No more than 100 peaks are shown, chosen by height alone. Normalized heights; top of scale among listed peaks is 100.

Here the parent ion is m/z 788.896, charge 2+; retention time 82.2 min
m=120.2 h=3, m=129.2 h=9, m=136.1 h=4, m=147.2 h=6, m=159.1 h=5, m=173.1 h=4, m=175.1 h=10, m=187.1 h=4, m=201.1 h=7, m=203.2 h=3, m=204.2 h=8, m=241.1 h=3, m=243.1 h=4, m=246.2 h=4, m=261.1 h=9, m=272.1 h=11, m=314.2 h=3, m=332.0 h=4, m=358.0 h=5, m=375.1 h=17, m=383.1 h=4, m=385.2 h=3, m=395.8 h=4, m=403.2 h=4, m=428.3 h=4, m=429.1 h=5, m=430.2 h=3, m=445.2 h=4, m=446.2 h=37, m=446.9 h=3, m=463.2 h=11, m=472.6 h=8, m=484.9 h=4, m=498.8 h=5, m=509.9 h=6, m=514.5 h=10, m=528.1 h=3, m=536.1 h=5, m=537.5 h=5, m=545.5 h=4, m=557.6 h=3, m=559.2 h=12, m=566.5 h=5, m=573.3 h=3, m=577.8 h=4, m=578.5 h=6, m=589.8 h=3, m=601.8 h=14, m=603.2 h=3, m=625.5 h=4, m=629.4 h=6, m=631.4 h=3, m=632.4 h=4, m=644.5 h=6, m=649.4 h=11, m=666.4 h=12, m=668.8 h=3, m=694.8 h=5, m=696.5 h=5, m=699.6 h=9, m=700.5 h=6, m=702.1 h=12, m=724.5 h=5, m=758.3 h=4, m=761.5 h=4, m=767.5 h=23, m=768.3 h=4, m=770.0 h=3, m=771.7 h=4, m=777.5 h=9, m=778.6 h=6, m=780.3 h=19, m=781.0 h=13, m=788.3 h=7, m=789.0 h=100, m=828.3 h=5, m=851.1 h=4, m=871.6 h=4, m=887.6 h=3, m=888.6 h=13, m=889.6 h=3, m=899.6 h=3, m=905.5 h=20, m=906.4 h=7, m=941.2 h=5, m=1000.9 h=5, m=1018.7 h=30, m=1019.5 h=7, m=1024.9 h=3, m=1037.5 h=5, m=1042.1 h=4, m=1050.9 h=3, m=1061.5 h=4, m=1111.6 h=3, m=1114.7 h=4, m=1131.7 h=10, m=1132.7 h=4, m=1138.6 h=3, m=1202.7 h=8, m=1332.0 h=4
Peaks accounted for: y1 = 147.2; y2 = 204.2; y3 = 261.1; y5 = 463.2; y7 = 649.4; y8 = 777.5; y9 = 905.5; y10 = 1018.7; y10(2+) = 509.9; y11 = 1131.7; y11(2+) = 566.5; y12 = 1202.7; y12(2+) = 601.8; y13(2+) = 666.4; y14(2+) = 702.1; b1 = 175.1; b2 = 246.2; b3 = 375.1; b4 = 446.2; b5 = 559.2; y3-H2O = 243.1; y5-H2O = 445.2; y7-H2O = 631.4; parent-H2O(2+) = 780.3; y9 iso1 = 906.4; y10 iso1 = 1019.5; y11 iso1 = 1132.7
Candidate: (carb)-MAEALIQKADAMGGK, high, 90%
Modified residues: carbamylation on the N-terminus | Intensity explained: 39% | Bond coverage: 12 of 14 | Organism: Methylorubrum extorquens | Precursor neutral mass: 1575.777 Da | Order not fixed by the main ion series: A9-D10, A11-M12

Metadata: The sample originates from Methylorubrum extorquens PA1. The protease here was trypsin. Spectra were recorded on Orbitrap Fusion using HCD fragmentation. The fragment scans are low resolution (about ±0.5 m/z).